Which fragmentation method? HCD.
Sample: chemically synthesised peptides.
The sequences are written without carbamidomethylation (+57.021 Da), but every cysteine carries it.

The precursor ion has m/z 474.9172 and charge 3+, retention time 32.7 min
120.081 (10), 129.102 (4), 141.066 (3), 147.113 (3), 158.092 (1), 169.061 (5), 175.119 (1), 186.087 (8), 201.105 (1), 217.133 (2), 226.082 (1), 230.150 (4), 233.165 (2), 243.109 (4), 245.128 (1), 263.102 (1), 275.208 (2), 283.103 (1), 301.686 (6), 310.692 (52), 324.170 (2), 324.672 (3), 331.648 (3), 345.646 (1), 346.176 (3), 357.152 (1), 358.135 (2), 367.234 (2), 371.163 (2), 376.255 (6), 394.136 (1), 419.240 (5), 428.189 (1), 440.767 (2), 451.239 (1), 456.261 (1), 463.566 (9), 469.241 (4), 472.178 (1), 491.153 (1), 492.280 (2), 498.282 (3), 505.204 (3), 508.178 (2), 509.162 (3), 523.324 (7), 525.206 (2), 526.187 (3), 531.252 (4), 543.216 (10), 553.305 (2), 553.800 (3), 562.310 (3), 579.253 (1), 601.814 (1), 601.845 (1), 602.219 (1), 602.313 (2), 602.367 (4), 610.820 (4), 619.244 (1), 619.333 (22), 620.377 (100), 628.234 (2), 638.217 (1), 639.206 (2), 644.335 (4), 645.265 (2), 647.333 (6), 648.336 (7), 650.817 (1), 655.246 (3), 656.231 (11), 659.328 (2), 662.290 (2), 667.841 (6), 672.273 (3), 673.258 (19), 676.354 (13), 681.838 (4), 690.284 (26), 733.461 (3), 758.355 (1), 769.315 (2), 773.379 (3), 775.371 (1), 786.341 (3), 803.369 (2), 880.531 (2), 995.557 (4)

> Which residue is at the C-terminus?
K, that is, lysine.

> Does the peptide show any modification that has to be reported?
No, none to report.

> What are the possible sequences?
ANNQDFIPFTKK, 99%

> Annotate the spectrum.
120.08 = imm(F); 129.10 = y1-H2O+; 147.11 = y1+; 158.09 = a2+; 169.06 = b2-NH3+; 186.09 = b2+; 217.13 = internal PF-CO; 230.15 = internal TK; 243.11 = internal NQ; 245.13 = internal PF; 263.10 = internal DF; 275.21 = y2+; 283.10 = b3-NH3+; 301.69 = y5-H2O++; 310.69 = y5++; 346.18 = internal PFT; 357.15 = internal NNQ; 358.14 = internal NQD; 367.23 = y6++; 376.26 = y3+; 428.19 = b4+; 440.77 = y7++; 451.24 = y11+++; 469.24 = parent-NH3+++; 472.18 = internal NNQD; 498.28 = y8++; 505.20 = internal NQDF; 523.32 = y4+; 525.21 = b5-H2O+; 526.19 = b5-NH3+; 543.22 = b5+; 553.31 = y9-H2O++; 553.80 = y9-NH3++; 562.31 = y9++; 602.37 = y5-H2O+; 610.82 = y10-NH3++; 619.33 = y10++; 620.38 = y5+; 662.29 = a6+; 667.84 = y11-NH3++; 672.27 = b6-H2O+; 673.26 = b6-NH3+; 676.35 = y11++; 690.28 = b6+; 733.46 = y6+; 775.37 = a7+; 786.34 = b7-NH3+; 803.37 = b7+; 880.53 = y7+; 995.56 = y8+